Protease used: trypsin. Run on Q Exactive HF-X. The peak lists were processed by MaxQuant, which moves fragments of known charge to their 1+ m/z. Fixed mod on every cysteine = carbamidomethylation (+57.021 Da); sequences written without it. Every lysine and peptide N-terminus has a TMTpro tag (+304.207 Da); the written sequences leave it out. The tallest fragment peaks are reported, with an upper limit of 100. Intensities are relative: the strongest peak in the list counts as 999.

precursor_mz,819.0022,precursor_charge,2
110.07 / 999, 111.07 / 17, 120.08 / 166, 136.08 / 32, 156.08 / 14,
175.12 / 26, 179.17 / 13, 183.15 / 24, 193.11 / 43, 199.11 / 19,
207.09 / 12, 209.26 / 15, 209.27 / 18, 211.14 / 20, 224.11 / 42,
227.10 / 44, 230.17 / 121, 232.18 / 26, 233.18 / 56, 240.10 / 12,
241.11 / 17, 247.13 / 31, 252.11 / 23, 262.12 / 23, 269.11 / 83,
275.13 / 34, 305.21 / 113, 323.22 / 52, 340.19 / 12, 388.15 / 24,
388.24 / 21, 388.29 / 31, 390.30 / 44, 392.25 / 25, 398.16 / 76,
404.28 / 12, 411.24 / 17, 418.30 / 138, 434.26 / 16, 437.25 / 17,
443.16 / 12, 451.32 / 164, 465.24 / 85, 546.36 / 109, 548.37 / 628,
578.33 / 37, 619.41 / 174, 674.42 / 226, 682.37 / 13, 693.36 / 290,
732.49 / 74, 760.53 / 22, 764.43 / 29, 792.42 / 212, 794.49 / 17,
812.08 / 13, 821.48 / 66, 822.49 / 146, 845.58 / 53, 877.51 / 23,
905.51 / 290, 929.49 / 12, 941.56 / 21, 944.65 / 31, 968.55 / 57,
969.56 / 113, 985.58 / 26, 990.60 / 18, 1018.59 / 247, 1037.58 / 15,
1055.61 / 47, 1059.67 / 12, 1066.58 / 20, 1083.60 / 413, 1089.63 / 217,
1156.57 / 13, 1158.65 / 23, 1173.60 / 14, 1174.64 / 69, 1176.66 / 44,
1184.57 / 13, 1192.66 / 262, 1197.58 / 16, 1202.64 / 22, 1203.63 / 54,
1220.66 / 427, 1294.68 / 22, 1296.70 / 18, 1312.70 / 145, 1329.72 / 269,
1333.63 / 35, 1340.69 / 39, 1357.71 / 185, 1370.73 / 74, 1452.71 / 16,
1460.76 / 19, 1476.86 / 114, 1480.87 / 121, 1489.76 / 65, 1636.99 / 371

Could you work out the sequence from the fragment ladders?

Precursor m/z 819.0022 at 2+ works out to 1635.990 Da neutral mass.

The y series is read from the C-terminus and starts from water plus a proton (19.018):
y1 451.32: +432.30 = K(+304.21)
y2 548.37: +97.05 = P
y3 619.41: +71.04 = A
y4 732.49: +113.08 = L/I
y5 845.58: +113.09 = L/I
y6 944.65: +99.07 = V
y7 1059.67: +115.02 = D
Interval from the last y ion to the full peptide (MH+): 577.33 = tentatively C(+57.02) + L/I, or S + W, after taking off the terminal +304.21, order unknown

b series, read from the N-terminus, starting from a proton (1.007):
b1 465.24: +464.23 = C(+57.02) with the terminal +304.21
b2 578.33: +113.09 = L/I
b3 693.36: +115.03 = D
b4 792.42: +99.06 = V
b5 905.51: +113.09 = L/I
b6 1018.59: +113.08 = L/I
b7 1089.63: +71.04 = A
The whole peptide (MH+ - H2O) lies 529.36 above the last b ion, matching tentatively K(+304.21) + P, order unknown

Answer: the peptide is CLDVLLAPK, with calculated mass 1635.988 Da. The mass differences alone cannot distinguish L from I.

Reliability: 99%
What each peak is: 305.21: whole tag, 437.25: a1, 451.32: y1, 465.24: b1, 548.37: y2, 578.33: b2, 619.41: y3, 693.36: b3, 732.49: y4, 764.43: a4, 792.42: b4, 845.58: y5, 877.51: a5, 905.51: b5, 944.65: y6, 990.60: a6, 1018.59: b6, 1059.67: y7, 1089.63: b7, 1636.99: precursor